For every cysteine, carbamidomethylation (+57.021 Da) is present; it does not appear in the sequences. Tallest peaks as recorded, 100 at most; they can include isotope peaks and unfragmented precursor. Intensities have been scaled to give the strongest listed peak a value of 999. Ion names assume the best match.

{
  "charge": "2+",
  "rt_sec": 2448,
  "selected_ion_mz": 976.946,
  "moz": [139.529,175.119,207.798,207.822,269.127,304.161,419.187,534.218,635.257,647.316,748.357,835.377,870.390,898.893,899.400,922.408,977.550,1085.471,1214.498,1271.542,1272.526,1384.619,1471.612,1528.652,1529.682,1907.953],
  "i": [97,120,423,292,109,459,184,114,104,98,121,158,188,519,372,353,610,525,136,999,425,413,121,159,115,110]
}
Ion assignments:
* 175.12 = y1
* 304.16 = y2
* 419.19 = y3
* 534.22 = y4
* 635.26 = y5
* 748.36 = y6
* 835.38 = y7
* 922.41 = y8
* 1085.47 = y9
* 1214.50 = y10
* 1271.54 = y11
* 1384.62 = y12
* 1528.65 = y14
* 870.39 = y16(2+)
* 898.89 = y17(2+)
* 899.40 = y17(2+) 13C
Top hit: GVGPNGSLGEYSSLTDDER (prob. 0.99)
Backbone bonds with an ion: 15 of 18
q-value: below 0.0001
Observed mass: 1951.877 Da
Order not shown by the fragments: G1-V2, P4-N5, G6-S7

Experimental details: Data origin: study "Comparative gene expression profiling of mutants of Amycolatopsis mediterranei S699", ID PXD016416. Taxon: Amycolatopsis mediterranei S699. Sample details: material: cells. Proteolytic enzyme: trypsin. Instrument: Q Exactive.